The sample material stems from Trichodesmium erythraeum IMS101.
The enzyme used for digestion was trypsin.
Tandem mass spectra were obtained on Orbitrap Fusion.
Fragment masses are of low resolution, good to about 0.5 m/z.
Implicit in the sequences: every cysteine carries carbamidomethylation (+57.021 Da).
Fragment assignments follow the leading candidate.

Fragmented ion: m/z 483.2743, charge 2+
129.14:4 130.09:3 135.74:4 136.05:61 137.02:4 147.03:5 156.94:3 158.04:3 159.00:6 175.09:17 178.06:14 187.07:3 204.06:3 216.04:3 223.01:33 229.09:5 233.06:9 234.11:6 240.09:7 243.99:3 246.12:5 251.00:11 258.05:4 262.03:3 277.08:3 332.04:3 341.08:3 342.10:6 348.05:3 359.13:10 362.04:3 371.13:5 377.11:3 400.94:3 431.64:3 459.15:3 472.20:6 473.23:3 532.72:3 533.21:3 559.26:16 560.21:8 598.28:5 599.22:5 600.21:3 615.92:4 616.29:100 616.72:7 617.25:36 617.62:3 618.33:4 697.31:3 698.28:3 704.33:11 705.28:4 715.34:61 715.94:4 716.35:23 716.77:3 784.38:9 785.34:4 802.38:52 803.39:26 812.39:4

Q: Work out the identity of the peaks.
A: 175.09 -> y1 | 223.01 -> a2 | 229.09 -> y2-NH3 | 233.06 -> b2-H2O | 246.12 -> y2 | 251.00 -> b2 | 332.04 -> b3-H2O | 342.10 -> y3-NH3 | 359.13 -> y3 | 472.20 -> y4 | 559.26 -> y5 | 560.21 -> y5 M+1 | 598.28 -> y6-H2O | 616.29 -> y6 | 697.31 -> y7-H2O | 715.34 -> y7 | 784.38 -> y8-H2O | 802.38 -> y8 | 803.39 -> y8 M+1

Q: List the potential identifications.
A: YSVGSLLAR
Probability: 99%

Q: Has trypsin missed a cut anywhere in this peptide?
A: No site was missed.

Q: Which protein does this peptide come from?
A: Sulfotransferase (Tery_1487, Q115P9), residues 517 to 525.

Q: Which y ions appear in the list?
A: y1, y2, y3, y4, y5, y6, y7 and y8.

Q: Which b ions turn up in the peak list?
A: b2.